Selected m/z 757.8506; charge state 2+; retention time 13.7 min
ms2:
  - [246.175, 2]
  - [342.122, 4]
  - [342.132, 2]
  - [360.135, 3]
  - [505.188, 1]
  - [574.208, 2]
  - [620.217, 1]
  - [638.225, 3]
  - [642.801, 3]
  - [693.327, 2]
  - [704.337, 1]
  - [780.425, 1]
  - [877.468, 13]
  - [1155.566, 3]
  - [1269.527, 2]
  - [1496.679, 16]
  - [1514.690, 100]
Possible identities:
1. ETEYDPYKNEVK - almost certain
PTMs: none; Formula: C67H99N15O25; Calculated mass: 1513.6937 Da; Intensity explained: 86%; Bond coverage: 6 of 11; Neutral mass: 1513.687 Da; Termini: one end was not made by the enzyme; Order taken from the database: Y4-D5, Y7-E10, V11-K12
Marked peaks:
y2: 246.175
y6: 780.425
y7: 877.468
y9: 1155.566
y10^2: 642.801
y11^2: 693.327
b3: 360.135
b5: 638.225
b10: 1269.527
b3-18: 342.132
b4-18: 505.188
b5-18: 620.217
precursor: 1514.690

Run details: Protein digestion was performed with trypsin.